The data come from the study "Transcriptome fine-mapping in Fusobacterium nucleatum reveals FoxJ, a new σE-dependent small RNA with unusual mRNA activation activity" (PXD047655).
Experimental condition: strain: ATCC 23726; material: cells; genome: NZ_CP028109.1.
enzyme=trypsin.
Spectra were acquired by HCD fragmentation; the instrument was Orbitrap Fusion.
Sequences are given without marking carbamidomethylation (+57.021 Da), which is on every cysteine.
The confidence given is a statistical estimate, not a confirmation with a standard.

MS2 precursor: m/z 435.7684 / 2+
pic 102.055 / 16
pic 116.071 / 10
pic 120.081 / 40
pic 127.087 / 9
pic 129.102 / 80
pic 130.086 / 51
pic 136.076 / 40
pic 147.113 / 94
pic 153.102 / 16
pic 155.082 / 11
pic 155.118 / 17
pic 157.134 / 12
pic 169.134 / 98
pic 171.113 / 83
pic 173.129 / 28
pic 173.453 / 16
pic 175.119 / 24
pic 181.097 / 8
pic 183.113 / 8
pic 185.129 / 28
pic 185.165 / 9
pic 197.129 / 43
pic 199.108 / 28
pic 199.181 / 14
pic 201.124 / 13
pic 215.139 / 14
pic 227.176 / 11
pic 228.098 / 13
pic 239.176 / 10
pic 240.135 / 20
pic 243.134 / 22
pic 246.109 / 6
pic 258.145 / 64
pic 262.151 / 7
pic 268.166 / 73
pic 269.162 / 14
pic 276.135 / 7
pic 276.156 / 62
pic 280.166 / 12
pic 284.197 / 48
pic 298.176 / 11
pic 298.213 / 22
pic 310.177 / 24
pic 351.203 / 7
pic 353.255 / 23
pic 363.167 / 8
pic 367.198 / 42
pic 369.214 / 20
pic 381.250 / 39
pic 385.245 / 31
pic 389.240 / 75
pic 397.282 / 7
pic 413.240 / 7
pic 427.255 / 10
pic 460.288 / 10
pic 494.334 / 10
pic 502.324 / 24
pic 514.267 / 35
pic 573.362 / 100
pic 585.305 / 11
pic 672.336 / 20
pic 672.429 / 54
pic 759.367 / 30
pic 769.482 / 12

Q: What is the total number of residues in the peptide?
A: Peptide length = 8 residues.

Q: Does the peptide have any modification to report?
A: No, nothing to report.

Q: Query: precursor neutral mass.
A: With 1.00728 as the proton mass, (m/z − 1.00728) × 2 = 869.522 Da.

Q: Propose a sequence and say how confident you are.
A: TPVAIIEK (confidence 99%)

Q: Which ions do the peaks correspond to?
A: y5 = 573.362; internal PV-CO = 169.134; y1 = 147.113; a2 = 171.113; y1-H2O = 129.102; y3 = 389.240; internal PVA = 268.166; y2-H2O = 258.145; y2 = 276.156; y6 = 672.429; y1-NH3 = 130.086; internal VAI = 284.197; internal PV = 197.129; internal PVAI = 381.250; y7++ = 385.245; internal AI = 185.129; b2 = 199.108; y4 = 502.324; internal AII = 298.213; internal IE = 243.134; b4 = 369.214; immonium E = 102.055; internal II-CO = 199.181; internal IE-CO = 215.139; internal AI-CO = 157.134; y7 = 769.482; b3-H2O = 280.166; b3 = 298.176; internal II = 227.176; internal PVAII = 494.334; p-NH3++ = 427.255; b2-H2O = 181.097; b4-H2O = 351.203; internal VAII = 397.282

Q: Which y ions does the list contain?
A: y1, y2, y3, y4, y5, y6 and y7.

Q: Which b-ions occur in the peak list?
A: b2, b3 and b4.

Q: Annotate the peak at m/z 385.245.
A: The signal at m/z 385.245 is annotated y7++: the last 7 residues (PVAIIEK), charge 2+.

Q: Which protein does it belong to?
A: uroporphyrinogen-III C-methyltransferase (cobA, D5RAQ2), residues 192 to 199.